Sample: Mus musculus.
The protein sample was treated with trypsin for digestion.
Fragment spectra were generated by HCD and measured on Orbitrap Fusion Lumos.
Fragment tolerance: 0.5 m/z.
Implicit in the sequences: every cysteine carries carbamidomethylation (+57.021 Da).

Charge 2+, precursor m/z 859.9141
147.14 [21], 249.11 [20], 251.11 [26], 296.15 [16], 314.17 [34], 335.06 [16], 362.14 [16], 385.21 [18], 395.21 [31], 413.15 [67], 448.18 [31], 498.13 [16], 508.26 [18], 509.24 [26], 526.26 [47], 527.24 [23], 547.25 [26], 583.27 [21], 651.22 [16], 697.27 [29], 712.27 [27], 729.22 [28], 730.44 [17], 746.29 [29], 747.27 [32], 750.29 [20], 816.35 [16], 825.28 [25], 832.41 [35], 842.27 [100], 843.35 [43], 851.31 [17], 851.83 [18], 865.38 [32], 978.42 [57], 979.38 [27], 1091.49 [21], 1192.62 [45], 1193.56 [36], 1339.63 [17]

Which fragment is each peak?
y1	147.14
y5	651.22
y6	750.29
y7	865.38
y8	978.42
y9	1091.49
y10	1192.62
y11	1339.63
b3-H2O	362.14
b4-H2O	509.24
a2	251.11
precursor-NH3^2	851.83
y8 isotope	979.38
y10 isotope	1193.56

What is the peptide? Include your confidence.
DYTM[+15.9949]TLLDVFEVEK
Posterior probability: 0.99
Lower-ranked matches: nothing close